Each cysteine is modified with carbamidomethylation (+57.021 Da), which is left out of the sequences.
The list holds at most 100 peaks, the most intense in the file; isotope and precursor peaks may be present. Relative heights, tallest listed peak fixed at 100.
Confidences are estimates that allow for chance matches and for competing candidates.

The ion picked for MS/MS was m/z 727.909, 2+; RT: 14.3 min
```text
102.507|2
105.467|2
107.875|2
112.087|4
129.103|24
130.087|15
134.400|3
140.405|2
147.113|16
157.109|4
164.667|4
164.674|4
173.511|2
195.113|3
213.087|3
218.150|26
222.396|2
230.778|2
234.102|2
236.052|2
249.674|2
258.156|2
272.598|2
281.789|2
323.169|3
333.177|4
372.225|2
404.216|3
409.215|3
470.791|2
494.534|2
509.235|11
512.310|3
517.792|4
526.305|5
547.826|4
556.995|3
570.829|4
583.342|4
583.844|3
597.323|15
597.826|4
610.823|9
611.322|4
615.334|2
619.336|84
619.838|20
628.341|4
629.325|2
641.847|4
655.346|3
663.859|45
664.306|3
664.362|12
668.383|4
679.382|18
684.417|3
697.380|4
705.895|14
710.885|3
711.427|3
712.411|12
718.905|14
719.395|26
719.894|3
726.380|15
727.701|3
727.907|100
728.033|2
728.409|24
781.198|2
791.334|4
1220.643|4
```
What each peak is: 147.113 = y1+ +K, 218.150 = y2+ +A, 333.177 = y3+ +D, 404.216 = y4+ +A, 629.325 = y6+ +PQ, 258.156 = b2+ +RT, 526.305 = b9++, 619.336 = b11++ +AD, 129.103 = y1-H2O+, 130.087 = y1-NH3+, 711.427 = b6-H2O+, 712.411 = b6-NH3+, 517.792 = b9-NH3++, 1220.643 = b11-NH3+, 610.823 = b11-NH3++, 718.905 = prec-H2O++, 719.395 = prec-NH3++, 727.907 = prec++, 195.113 = PP internal, 323.169 = PPQ internal, 509.235 = PPQAD internal, 112.087 = R-NH3 immonium, 611.322 = b11-NH3++ 13C, 619.838 = b11++ 13C, 719.894 = prec-NH3++ 13C, 728.409 = prec++ 13C
ID: RTLRTTPPQADAK
Chance of being right: 99%
Formula: C61H107N21O20
Calculated monoisotopic mass: 1453.8001 Da
Cleavages seen: 6 of 12
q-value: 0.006
Protein: Acyl-CoA dehydrogenase family member 11 (Acad11, Q80XL6)
Organism: Mus musculus

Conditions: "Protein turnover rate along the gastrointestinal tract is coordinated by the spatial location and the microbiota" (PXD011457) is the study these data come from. The sample was obtained from Mus musculus. Conditions of this sample: fraction: SAX fraction pH 11. Proteins were digested with trypsin. Fragmentation | HCD.